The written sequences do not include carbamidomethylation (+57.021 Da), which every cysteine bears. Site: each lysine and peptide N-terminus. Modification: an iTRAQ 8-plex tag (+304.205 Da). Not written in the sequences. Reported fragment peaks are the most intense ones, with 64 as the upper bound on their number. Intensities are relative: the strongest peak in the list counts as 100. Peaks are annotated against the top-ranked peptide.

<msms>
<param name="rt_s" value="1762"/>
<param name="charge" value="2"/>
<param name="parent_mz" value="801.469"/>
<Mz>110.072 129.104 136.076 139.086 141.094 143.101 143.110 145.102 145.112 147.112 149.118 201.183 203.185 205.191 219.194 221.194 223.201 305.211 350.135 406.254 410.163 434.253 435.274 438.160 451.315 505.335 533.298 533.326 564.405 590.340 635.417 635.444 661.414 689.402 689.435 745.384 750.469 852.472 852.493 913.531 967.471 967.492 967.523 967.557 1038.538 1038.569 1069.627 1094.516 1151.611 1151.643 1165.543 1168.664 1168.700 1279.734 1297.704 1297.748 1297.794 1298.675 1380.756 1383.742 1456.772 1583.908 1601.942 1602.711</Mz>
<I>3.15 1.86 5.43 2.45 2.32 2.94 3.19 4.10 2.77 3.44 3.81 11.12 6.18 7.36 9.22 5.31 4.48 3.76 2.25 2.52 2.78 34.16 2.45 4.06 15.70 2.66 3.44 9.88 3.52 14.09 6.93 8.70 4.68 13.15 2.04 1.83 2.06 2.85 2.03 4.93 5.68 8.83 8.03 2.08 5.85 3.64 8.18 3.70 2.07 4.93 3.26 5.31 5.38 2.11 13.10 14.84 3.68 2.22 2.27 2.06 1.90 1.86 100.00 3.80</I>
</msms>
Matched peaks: y1 at 451.315, y2 at 564.405, y3 at 635.444, y4 at 750.469, y5 at 913.531, y7 at 1069.627, y8 at 1168.700, b1 at 434.253, b2 at 533.326, b3 at 590.340, b4 at 689.402, b5 at 852.472, b6 at 967.492, b7 at 1038.538, b8 at 1151.611, y8-NH3 at 1151.643, a1 at 406.254, a2 at 505.335, a4 at 661.414, parent at 1601.942, YDA internal at 350.135, immonium Y at 136.076, cleaved tag at 305.211
Candidate: EVGVYDALK
Chance of being right: 99%
Elemental formula: C59[13C]14H120N16[15N]2O21
Theoretical neutral mass: 1600.9286 Da
Matched intensity: 60%
Protein: Malate dehydrogenase, cytoplasmic (MDH1, Q7YRU4)
Residues: 206-214
Order not shown by the fragments: none

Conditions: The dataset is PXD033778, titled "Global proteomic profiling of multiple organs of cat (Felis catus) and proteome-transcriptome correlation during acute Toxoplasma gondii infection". Origin (species): Felis catus. Recorded for this sample: time: 7 days post-infection. Peptides were generated by digestion with trypsin. The instrument in this experiment was TripleTOF 5600.